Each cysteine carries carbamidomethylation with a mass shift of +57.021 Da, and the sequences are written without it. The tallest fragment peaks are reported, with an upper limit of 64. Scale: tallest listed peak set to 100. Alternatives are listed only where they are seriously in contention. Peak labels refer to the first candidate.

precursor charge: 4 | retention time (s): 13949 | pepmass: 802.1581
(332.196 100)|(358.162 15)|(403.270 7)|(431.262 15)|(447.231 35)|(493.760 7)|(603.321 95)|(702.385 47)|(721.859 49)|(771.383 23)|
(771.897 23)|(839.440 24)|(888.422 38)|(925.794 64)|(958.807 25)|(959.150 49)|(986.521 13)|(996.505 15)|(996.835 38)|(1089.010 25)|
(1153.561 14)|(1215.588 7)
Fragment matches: 332.196 [b3+] | 603.321 [y6+] | 925.794 [y24+++] | 959.150 [y25+++ iso1] | 721.859 [y13++] | 702.385 [y7+] | 996.835 [y26+++ iso1] | 447.231 [y4+] | 1089.010 [y19++] | 958.807 [y25+++] | 839.440 [y8+] | 771.383 [y14++] | 358.162 [internal LDE] | 996.505 [y26+++] | 431.262 [b4+] | 986.521 [y9+] | 493.760 [y9++] | 403.270 [a4+] | 1215.588 [y11+]
Match: FALVLDELKTEEFEVNLNDFHVGVGQSR (0.90)
Mods: none
Molecular formula: C144H221N37O46
Precursor error: -1.8 ppm
Matched intensity: 90%
Stretches of unproven order: F1-A2, L5-K9, T10-E14, N16-L17, N18-D19, G23-V24, G25-R28

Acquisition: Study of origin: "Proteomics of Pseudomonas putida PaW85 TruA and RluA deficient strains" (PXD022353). Sample source (organism): Pseudomonas putida KT2440. The sample: strain: PaW85 (KT2440 isogenic); material: whole cells; genotype: truA deletion; medium: M9 glucose + casamino acids; time: mid-log phase. The enzyme used for digestion was trypsin. Source instrument: LTQ Orbitrap XL.